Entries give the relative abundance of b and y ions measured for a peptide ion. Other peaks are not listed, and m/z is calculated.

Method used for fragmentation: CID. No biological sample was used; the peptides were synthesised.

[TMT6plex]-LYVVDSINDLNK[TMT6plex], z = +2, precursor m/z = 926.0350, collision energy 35
343.254 22 b1
376.276 13 y1
473.282 3 y6++
490.319 13 y2
506.318 42 b2
603.403 57 y3
605.386 46 b3
704.454 29 b4
718.430 10 y4
819.481 100 b5
832.473 26 y5
906.513 11 b6
945.557 10 y6
1019.597 9 b7
1032.589 94 y7
1133.640 7 b8
1147.616 40 y8
1246.684 39 y9
1248.667 44 b9
1345.752 20 y10
1361.751 7 b10
1475.794 7 b11
1508.816 23 y11

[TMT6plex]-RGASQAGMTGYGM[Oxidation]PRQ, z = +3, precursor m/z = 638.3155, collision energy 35
365.214 25 b5++
386.271 12 b1
400.230 50 y3
429.243 75 b7++
494.763 88 b8++
545.287 100 b9++
547.266 12 y4
573.798 75 b10++
604.287 50 y5
655.330 50 b11++
683.840 50 b12++
757.358 62 b13++
767.350 25 y6
824.372 62 y7
857.479 25 b7
925.420 38 y8
988.520 25 b8

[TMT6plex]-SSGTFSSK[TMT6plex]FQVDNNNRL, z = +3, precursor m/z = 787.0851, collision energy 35
402.246 1 y3
404.234 1 b2
461.256 1 b3
516.289 1 y4
562.303 3 b4
620.851 12 b8++
630.332 49 y5
694.385 10 b9++
709.372 4 b5
738.910 3 y10++
745.359 8 y6
758.414 26 b10++
796.404 2 b6
807.948 12 b11++
825.942 3 y12++
844.427 5 y7
865.462 100 b12++
883.436 1 b7
899.476 3 y13++
922.483 6 b13++
950.000 1 y14++
972.486 4 y8
978.510 4 y15++
979.505 7 b14++
1022.026 6 y16++
1036.526 6 b15++
1119.554 4 y9

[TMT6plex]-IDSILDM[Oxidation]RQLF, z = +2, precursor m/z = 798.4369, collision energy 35
343.254 3 b1
458.281 24 b2
545.313 3 b3
563.330 7 y4
595.326 3 b8++
627.313 3 y10++
658.397 10 b4
659.355 7 b9++
710.365 45 y5
715.897 21 b10++
771.481 10 b5
886.508 100 b6
1138.593 14 y9
1189.645 3 b8
1253.620 3 y10

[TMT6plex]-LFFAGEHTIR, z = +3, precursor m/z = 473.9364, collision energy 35
175.119 16 y1
263.658 65 y4++
288.203 18 y2
328.180 5 y5++
343.254 10 b1
356.690 46 y6++
389.251 84 y3
392.209 31 y7++
465.743 6 y8++
490.323 57 b2
516.279 34 b7++
526.310 86 y4
539.277 5 y9++
566.803 26 b8++
623.345 6 b9++
637.391 100 b3
655.352 15 y5
708.428 51 b4
712.374 57 y6
765.450 45 b5
783.411 16 y7
894.492 54 b6
930.479 2 y8

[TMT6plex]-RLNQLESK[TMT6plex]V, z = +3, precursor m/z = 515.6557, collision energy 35
193.639 5 b1++
307.203 23 b3++
371.232 43 b4++
386.271 7 b1
402.755 2 y5++
427.774 34 b5++
466.784 23 y6++
475.344 27 y2
492.295 70 b6++
499.355 7 b2
535.811 11 b7++
562.376 100 y3
613.398 7 b3
691.419 73 y4
714.440 5 b8++
741.457 7 b4
804.503 18 y5
854.541 7 b5
932.561 2 y6
983.584 7 b6

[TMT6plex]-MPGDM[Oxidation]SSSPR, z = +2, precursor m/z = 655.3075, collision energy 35
272.172 5 y2
359.204 5 y3
361.211 68 b1
446.236 3 y4
458.263 2 b2
475.206 9 y9++
515.285 3 b3
533.268 7 y5
630.312 100 b4
680.303 47 y6
777.347 3 b5
795.330 2 y7
852.352 2 y8
864.379 2 b6
949.404 77 y9
951.411 6 b7
1038.443 8 b8
1135.496 2 b9

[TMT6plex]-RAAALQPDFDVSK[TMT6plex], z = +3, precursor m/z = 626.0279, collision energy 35
300.195 2 b4++
356.737 5 b5++
376.276 10 y1
386.271 1 b1
412.739 1 y5++
420.766 40 b6++
457.308 2 b2
463.308 56 y2
469.293 3 b7++
518.779 21 y7++
526.806 74 b8++
528.346 6 b3
562.376 35 y3
582.809 5 y8++
599.383 4 b4
600.340 21 b9++
657.854 100 b10++
677.403 24 y4
707.388 32 b11++
712.467 11 b5
750.904 8 b12++
824.472 40 y5
840.525 38 b6
939.498 5 y6
1036.551 22 y7
1052.605 3 b8
1314.700 1 b10

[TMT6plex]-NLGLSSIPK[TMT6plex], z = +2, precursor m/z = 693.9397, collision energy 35
344.213 17 b1
376.276 8 y1
457.297 12 b2
473.328 100 y2
514.319 15 b3
586.413 7 y3
627.403 21 b4
673.445 11 y4
714.435 12 b5
760.477 22 y5
801.467 25 b6
873.561 6 y6
914.551 39 b7
930.582 20 y7
1043.666 8 y8

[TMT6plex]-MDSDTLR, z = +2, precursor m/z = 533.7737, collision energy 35
175.119 13 y1
288.203 2 y2
361.211 7 b1
389.251 83 y3
476.238 45 b2
504.278 3 y4
563.270 2 b3
591.310 41 y5
678.297 100 b4
706.337 7 y6
779.344 20 b5
892.428 16 b6

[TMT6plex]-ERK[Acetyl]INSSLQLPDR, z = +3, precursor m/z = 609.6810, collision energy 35
175.119 8 y1
258.161 2 b2++
343.213 6 b3++
359.213 3 b1
371.216 3 y6++
387.199 14 y3
399.755 3 b4++
456.777 9 b5++
500.283 22 y4
515.314 7 b2
543.809 13 b7++
571.812 1 y10++
600.351 14 b8++
628.341 14 y5
656.865 4 y11++
664.380 66 b9++
685.419 2 b3
720.922 29 b10++
734.915 8 y12++
741.425 12 y6
769.449 2 b11++
798.503 2 b4
826.962 100 b12++
828.457 29 y7
912.546 2 b5
915.489 8 y8
1029.532 6 y9
1086.610 2 b7
1142.616 2 y10
1199.695 4 b8
1312.722 1 y11
1327.753 3 b9